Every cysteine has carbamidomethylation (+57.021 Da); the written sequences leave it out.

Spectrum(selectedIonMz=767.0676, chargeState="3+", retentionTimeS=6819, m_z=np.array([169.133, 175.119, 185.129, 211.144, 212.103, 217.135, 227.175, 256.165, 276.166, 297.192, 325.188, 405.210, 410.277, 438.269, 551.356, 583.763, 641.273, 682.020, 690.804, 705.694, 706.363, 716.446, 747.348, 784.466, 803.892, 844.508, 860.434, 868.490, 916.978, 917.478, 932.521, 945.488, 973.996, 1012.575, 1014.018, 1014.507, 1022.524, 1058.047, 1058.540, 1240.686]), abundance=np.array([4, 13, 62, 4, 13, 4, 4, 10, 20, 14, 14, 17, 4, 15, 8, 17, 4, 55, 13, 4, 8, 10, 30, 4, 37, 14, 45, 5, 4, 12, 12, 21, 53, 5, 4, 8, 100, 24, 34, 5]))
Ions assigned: y1 +R (175.119), y2 +T (276.166), y3 +E (405.210), y9++ (583.763), y10++ +D (641.273), y11++ +V (690.804), y12++ +L (747.348), y13++ +L (803.892), y14++ +L (860.434), y15++ +L (916.978), y16++ +G (945.488), y17++ +G (973.996), y18++ +P (1022.524), y18+++ (682.020), y19++ +A (1058.047), y19+++ (705.694), b2 +AL (185.129), b3 +A (256.165), y18-NH3++ (1014.018), int. PGG (212.103), int. LL (227.175), int. PGGL (325.188), int. PGGLL (438.269), int. PGGLLL (551.356), y19++ isotope (1058.540)
Assignment: ALAPGGLLLLVDTMREEDETR, probability 0.99
Mods: none
Theoretical neutral mass: 2298.1889 Da
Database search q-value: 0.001
Residues the ladder does not order: A1-L2, T13-D18

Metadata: In terms of species, the sample is from Methylocystis hydrogenophila. The sample: strain: SC2; material: cells. The enzyme used for digestion was trypsin. The instrument in this experiment was Q Exactive.